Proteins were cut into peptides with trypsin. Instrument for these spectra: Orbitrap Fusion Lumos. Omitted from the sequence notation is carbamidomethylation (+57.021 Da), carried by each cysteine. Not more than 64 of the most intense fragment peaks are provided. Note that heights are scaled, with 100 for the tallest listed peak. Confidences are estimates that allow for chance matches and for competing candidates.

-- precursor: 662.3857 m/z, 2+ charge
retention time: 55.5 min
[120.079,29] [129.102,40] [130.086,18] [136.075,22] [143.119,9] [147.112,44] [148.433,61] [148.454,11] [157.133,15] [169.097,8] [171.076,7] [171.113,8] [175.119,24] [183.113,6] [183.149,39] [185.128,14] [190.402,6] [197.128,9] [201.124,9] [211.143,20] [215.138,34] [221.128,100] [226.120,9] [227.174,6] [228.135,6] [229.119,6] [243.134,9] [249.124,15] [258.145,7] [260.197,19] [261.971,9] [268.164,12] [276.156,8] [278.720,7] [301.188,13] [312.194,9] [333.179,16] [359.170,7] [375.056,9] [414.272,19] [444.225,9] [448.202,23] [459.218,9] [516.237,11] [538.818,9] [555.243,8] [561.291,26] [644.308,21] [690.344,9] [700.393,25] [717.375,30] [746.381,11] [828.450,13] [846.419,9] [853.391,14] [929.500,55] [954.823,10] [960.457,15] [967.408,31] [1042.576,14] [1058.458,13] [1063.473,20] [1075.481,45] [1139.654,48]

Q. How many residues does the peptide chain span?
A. Its length is 13 residues.

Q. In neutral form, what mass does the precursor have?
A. The m/z less the proton mass (1.00728), all multiplied by 2, is 1322.757 Da.

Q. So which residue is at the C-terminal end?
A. Lysine, K.

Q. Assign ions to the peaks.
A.
m/z 129.102: y1-H2O
m/z 130.086: y1-NH3
m/z 147.112: y1
m/z 157.133: a2
m/z 185.128: b2
m/z 268.164: int PAV
m/z 414.272: y4
m/z 700.393: y7
m/z 828.450: y8
m/z 929.500: y9
m/z 1042.576: y10
m/z 1139.654: y11

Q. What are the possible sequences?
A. AIPITQTNAPAVK
Estimated probability: 0.99
Alternatives: -

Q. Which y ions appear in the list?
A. y1, y4, y7, y8, y9, y10 and y11.

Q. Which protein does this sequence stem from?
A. SHSP domain-containing protein (g.23344, A0A1B6GR70, Cuerna arida), residues 156 to 168.

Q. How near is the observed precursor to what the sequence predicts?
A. Calculated m/z 662.3852 implies an error of +0.8 ppm.

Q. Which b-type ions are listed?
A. b2.